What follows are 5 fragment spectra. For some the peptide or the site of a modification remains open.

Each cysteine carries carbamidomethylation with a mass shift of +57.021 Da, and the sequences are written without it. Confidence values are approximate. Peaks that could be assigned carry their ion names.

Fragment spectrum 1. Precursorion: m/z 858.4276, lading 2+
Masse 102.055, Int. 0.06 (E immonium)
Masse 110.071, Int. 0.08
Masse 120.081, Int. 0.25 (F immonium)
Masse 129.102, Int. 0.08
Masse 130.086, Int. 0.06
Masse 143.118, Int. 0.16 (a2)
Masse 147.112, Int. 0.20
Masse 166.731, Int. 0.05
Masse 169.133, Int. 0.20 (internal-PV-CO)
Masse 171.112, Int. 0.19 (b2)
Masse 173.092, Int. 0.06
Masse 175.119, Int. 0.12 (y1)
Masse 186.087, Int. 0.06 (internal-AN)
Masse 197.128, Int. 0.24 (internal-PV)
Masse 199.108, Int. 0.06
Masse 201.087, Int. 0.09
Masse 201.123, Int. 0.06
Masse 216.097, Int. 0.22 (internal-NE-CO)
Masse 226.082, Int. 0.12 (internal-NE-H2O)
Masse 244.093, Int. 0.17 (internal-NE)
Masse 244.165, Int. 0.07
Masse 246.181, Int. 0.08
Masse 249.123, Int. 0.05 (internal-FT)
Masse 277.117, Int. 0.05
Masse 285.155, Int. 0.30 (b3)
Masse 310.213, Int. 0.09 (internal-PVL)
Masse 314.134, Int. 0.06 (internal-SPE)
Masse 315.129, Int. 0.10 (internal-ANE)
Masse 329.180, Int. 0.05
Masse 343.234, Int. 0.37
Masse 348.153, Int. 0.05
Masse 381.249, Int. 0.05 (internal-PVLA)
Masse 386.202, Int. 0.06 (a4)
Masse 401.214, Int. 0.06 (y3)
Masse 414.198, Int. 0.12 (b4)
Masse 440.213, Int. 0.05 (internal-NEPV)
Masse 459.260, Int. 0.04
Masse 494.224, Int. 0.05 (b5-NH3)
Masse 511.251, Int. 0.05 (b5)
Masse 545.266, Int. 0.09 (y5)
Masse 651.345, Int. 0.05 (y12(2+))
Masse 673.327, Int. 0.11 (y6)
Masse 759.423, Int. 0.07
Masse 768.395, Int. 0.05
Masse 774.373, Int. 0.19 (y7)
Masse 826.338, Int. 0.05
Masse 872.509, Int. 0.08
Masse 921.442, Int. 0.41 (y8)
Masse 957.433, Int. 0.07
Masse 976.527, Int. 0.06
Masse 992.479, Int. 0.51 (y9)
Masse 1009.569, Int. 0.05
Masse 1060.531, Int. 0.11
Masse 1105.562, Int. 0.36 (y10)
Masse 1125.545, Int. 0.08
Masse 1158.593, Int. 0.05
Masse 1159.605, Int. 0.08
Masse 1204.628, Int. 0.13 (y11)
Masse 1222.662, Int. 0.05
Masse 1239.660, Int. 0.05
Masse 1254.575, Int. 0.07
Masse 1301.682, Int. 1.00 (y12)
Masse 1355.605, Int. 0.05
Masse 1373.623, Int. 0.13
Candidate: VANEPVLAFTQGSPER with an M+1 precursor (90%)
PTMs: none
Monoisotopic mass: 1713.8686 Da

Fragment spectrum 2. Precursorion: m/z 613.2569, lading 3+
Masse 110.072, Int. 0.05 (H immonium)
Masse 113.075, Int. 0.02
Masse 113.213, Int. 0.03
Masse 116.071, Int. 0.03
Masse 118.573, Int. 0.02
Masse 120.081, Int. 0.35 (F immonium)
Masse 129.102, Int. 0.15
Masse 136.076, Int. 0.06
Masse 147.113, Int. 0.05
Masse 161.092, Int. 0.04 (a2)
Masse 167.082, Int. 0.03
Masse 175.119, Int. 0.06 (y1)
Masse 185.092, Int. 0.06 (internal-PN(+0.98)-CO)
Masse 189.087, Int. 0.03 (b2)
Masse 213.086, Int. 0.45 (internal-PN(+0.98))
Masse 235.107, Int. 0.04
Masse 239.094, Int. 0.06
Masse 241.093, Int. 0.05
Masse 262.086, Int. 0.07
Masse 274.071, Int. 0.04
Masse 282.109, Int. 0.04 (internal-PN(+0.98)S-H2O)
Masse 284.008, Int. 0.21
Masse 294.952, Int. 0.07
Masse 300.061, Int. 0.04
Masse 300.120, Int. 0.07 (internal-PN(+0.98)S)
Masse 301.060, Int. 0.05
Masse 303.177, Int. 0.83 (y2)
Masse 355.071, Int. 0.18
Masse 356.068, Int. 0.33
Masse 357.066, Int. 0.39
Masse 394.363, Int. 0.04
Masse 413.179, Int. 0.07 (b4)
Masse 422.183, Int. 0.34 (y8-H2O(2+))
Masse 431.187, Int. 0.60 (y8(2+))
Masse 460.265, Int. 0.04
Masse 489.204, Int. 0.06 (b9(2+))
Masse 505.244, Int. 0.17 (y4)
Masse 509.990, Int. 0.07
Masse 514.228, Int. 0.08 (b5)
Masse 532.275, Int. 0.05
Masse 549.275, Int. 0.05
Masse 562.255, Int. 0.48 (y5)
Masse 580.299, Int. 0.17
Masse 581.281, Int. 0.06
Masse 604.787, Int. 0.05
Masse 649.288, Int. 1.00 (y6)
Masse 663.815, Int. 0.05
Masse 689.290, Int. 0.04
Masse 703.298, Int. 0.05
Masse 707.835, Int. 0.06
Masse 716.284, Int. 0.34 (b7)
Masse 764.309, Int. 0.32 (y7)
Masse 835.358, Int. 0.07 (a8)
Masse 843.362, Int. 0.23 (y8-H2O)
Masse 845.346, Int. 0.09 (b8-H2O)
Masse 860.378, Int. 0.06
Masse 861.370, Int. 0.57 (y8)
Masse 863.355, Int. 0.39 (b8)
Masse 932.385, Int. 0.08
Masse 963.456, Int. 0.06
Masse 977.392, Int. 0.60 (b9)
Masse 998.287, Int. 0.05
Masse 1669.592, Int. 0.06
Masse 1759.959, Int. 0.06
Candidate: STSHTSDFNPN(+0.98)SGSDQR (99%)
PTMs: deamidation on N11
Monoisotopic mass: 1836.7511 Da
Mass error: -1.2 ppm

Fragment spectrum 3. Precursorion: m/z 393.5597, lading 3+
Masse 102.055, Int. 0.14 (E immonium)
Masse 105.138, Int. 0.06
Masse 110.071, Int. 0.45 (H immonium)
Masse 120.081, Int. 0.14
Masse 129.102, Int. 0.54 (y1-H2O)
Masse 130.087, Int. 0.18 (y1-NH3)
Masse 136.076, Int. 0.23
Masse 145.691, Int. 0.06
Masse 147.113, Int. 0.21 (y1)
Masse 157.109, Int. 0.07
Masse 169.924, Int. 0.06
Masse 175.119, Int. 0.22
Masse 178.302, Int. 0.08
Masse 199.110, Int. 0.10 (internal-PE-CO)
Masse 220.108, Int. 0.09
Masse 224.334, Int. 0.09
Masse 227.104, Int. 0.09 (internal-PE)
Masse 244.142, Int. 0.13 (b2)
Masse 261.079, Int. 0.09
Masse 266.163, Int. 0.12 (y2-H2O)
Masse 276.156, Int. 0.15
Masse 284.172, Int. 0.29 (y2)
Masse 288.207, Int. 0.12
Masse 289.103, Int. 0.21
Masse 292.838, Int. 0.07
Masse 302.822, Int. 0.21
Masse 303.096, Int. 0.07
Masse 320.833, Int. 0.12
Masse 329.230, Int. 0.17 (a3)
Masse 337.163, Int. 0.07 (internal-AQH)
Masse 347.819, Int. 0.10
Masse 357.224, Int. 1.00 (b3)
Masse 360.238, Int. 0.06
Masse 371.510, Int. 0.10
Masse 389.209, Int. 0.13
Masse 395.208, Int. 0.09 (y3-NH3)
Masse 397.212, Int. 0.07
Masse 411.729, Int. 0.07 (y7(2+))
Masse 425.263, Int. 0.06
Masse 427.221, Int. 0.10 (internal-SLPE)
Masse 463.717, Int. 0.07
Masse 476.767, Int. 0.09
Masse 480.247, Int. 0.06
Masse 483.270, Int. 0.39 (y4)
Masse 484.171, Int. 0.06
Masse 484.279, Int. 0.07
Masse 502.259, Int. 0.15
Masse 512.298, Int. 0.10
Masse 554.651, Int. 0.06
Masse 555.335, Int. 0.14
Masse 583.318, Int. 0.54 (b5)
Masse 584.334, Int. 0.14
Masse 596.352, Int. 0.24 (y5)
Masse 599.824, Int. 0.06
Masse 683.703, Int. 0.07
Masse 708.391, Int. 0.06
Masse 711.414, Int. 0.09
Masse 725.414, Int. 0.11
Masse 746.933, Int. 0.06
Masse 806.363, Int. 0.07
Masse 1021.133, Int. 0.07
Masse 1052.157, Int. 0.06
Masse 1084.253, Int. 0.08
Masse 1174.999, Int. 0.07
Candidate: RSLPELAQHK (99%)
PTMs: none
Monoisotopic mass: 1177.6568 Da
Mass error: +0.4 ppm

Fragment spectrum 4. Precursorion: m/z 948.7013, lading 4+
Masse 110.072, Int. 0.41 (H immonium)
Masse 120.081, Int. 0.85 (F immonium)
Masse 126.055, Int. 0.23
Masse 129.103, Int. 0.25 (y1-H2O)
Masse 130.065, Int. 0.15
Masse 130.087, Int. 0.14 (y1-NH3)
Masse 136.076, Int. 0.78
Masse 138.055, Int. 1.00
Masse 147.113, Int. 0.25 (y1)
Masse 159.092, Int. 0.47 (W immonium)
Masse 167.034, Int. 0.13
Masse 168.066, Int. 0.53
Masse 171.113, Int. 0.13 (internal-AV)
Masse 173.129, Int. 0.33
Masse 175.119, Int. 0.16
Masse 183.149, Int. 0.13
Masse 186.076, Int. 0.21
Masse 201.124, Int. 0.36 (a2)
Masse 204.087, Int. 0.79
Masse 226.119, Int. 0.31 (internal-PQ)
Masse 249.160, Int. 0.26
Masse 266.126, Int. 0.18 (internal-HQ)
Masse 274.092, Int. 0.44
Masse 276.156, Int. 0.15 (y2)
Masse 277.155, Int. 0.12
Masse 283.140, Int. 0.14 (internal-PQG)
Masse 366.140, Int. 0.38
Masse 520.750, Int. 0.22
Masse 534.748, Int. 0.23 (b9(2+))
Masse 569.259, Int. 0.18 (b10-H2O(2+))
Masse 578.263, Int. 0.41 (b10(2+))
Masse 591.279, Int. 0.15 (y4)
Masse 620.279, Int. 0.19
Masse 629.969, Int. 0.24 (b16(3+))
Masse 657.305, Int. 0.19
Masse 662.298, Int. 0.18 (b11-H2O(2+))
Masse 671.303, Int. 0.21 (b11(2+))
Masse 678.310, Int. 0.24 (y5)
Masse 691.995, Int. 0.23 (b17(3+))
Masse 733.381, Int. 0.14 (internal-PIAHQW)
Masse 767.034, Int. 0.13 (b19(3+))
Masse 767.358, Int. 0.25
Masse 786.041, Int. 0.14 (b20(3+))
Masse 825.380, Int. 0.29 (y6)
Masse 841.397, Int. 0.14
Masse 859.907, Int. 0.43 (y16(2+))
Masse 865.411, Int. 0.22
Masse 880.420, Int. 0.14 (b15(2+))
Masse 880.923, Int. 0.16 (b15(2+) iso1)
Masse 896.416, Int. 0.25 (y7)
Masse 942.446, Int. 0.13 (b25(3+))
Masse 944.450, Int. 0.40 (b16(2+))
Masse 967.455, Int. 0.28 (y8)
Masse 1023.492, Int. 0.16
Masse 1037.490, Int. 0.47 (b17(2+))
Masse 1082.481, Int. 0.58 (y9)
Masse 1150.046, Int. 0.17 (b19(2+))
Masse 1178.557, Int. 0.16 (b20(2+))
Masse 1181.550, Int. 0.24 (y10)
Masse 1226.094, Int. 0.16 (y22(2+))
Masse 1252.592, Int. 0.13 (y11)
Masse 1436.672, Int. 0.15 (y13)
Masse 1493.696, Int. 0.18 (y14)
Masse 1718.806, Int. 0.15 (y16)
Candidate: LDTSRDGWHSWPIAHQWPQGPSAVDAAFSWEEK (99%)
PTMs: none
Monoisotopic mass: 3790.7553 Da
Mass error: +5.5 ppm

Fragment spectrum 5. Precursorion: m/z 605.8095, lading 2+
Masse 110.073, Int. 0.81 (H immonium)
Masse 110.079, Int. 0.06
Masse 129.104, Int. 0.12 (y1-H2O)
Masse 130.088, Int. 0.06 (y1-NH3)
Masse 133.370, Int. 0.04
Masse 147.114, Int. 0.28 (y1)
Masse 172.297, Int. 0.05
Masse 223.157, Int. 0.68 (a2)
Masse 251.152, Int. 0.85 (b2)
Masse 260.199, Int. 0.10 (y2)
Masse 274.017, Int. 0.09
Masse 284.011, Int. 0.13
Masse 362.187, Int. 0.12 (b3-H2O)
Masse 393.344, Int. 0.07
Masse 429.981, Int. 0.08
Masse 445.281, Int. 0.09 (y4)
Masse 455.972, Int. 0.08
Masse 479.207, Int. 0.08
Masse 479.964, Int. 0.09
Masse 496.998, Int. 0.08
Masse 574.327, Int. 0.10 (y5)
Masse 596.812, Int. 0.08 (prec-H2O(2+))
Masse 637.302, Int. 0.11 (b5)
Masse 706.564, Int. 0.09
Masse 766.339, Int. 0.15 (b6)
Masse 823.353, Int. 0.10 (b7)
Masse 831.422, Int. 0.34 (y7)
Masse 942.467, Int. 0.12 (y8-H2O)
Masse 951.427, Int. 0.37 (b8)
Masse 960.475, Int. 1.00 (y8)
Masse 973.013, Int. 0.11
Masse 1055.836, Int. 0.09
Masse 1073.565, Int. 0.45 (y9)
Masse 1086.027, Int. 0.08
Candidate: HLEEQEGQLK (70%) or HLEQ(+0.98)QEGQLK (10%) or HLEQQ(+0.98)EGQLK (10%)

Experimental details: The sample originates from Homo sapiens. Digested with trypsin. For these spectra the fragmentation method was HCD.